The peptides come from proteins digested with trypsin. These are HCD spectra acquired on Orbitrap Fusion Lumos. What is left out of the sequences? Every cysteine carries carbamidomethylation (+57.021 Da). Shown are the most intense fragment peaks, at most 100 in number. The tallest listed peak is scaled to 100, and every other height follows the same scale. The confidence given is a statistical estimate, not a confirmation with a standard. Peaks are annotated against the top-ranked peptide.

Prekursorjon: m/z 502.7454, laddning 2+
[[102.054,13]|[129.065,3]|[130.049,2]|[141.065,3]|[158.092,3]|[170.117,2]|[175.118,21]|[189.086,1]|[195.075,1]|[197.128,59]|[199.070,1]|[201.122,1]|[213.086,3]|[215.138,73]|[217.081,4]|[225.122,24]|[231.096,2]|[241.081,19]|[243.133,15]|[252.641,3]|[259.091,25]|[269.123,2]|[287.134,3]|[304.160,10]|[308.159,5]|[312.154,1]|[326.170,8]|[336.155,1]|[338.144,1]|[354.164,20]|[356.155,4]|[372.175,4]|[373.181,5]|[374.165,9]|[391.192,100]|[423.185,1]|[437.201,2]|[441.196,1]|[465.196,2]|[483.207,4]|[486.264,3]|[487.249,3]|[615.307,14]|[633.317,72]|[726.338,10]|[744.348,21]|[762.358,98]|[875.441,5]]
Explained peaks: a1 at 102.054 | y1-NH3 at 158.092 | y1 at 175.118 | internal SE-CO at 189.086 | internal SE-H2O at 199.070 | internal IS at 201.122 | a2 at 215.138 | internal SE at 217.081 | b2-H2O at 225.122 | internal EE-CO at 231.096 | internal EE-H2O at 241.081 | b2 at 243.133 | y4++ at 252.641 | internal EE at 259.091 | y2-NH3 at 287.134 | y2 at 304.160 | y5-H2O++ at 308.159 | b3-H2O at 354.164 | b3 at 372.175 | y3-H2O at 373.181 | y3-NH3 at 374.165 | y3 at 391.192 | b4-H2O at 483.207 | y4-H2O at 486.264 | y4-NH3 at 487.249 | y5-H2O at 615.307 | y5 at 633.317 | y6-H2O at 744.348 | y6 at 762.358 | y7 at 875.441
Likeliest peptide: ELEEISER [good, 90%]
Mods: none
Elemental formula: C41H69N11O18
Monoisotopic mass: 1003.4822 Da
Precursor error: -5.9 ppm
Backbone bonds with an ion: 7 of 7